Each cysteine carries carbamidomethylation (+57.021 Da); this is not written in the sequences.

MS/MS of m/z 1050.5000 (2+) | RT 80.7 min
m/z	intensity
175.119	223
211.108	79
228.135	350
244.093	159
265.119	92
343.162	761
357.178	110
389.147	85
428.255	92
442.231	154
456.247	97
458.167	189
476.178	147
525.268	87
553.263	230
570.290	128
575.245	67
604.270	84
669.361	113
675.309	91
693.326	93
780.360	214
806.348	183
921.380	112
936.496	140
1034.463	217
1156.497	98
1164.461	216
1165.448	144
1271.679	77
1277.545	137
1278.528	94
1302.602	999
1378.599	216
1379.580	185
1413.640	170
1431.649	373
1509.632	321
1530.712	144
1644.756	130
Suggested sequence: VQDLNVEPD[-18.0106]GTGLSCSLADK
Confidence: 0.20
Also possible: VQDLNVEPDGT[-18.0106]GLSCSLADK (0.15)
The site of the modification is ambiguous.
Measured neutral mass: 2098.985 Da
Identified fragments, assuming the first: 211.108 b2-NH3, 228.135 b2, 244.093 QD internal, 343.162 b3, 357.178 QDL internal, 428.255 y4-H2O, 442.231 DLNV internal, 456.247 b4, 553.263 b5-NH3, 570.290 b5, 669.361 b6, 675.309 y6-H2O, 693.326 y6, 780.360 y7, 1302.602 y13, 1413.640 y14-H2O, 1431.649 y14, 1530.712 y15, 1644.756 y16

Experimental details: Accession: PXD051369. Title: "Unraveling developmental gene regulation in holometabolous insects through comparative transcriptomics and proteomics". The sample under study is from Bombyx mori. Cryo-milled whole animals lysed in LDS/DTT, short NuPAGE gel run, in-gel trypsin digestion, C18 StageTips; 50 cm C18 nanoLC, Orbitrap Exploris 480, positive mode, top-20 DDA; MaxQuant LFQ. Sample details: material: whole animal; time: egg, freshly laid (white); stage: egg. Cleavage enzyme: trypsin. These are HCD spectra acquired on Orbitrap Exploris 480.